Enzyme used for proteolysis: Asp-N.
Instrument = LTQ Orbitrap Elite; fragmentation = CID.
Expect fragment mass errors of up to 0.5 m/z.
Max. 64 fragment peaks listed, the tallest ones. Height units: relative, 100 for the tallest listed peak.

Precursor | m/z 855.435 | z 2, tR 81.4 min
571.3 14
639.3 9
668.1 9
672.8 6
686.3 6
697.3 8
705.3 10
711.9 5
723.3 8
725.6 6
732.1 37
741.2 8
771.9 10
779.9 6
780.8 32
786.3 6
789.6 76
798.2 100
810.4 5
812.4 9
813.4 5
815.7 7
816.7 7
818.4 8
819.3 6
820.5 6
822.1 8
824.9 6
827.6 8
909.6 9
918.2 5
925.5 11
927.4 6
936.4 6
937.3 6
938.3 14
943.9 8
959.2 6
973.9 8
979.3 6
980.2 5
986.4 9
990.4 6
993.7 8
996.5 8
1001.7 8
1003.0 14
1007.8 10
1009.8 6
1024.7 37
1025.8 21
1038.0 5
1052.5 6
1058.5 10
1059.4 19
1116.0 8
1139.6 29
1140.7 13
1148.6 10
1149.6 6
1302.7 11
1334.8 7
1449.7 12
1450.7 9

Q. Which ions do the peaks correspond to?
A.
571.3: y4+
686.3: y5+
789.6: b12++
798.2: y12++
812.4: b6+
813.4: b6+ isotope
925.5: b7+
1024.7: b8+
1025.8: b8+ isotope
1139.6: b9+
1140.7: b9+ isotope
1302.7: b10+
1449.7: b11+
1450.7: b11+ isotope

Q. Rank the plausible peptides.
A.
1) DWPREKLVDYFKN - confident, 99%

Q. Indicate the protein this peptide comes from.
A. Probable ketol-acid reductoisomerase, mitochondrial (ilv5, P78827), residues 72 to 84.

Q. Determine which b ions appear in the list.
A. b6, b7, b8, b9, b10, b11 and b12.